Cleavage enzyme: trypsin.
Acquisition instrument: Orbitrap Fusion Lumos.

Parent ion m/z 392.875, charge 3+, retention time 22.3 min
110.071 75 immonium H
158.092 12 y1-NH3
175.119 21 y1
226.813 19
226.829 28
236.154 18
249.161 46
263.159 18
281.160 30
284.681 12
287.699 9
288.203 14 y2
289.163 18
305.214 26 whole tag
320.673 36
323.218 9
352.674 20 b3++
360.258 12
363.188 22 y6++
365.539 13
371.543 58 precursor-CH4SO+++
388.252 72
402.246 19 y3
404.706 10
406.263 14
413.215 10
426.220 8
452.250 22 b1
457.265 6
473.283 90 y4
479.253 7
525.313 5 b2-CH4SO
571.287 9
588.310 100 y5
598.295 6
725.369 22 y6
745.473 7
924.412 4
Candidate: (tmtpro)-M(ox)HDANIR - 0.99
PTMs: a TMTpro tag on the N-terminus and oxidation on M1
Molecular formula: C42[13C]7H82N14[15N]2O15S
Theoretical neutral mass: 1175.6042 Da
Matched intensity: 55%
Observed mass: 1175.603 Da
Residues the ladder does not order: none